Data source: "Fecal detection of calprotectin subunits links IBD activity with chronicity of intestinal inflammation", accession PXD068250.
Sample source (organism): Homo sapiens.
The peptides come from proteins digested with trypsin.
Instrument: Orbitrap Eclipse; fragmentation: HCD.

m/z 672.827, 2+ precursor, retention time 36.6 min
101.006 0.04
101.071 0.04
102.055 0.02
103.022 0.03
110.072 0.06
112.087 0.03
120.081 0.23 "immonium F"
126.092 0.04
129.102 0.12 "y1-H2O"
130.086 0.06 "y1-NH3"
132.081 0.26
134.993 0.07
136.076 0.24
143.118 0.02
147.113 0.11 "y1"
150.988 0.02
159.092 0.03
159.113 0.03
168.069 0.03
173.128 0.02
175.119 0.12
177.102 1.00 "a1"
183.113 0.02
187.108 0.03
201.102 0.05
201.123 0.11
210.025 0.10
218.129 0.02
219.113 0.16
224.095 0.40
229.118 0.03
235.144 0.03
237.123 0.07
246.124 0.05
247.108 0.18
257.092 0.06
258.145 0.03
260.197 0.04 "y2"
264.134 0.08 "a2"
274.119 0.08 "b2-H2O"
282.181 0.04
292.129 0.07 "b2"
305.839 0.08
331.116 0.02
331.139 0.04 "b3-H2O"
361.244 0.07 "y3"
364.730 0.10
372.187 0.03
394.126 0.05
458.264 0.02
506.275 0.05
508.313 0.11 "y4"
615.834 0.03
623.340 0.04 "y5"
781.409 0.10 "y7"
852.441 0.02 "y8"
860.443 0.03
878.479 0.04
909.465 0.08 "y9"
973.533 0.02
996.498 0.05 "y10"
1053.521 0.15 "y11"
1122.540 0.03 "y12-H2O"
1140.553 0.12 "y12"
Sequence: [Carbamidomethyl]-FSGSGAGTDFTLK
Reliability: 85%
PTMs: carbamidomethylation on the N-terminus
Intensity explained: 47%
Bonds covered: 11 of 12
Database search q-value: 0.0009
Measured neutral mass: 1343.639 Da
Stretches of unproven order: G7-T8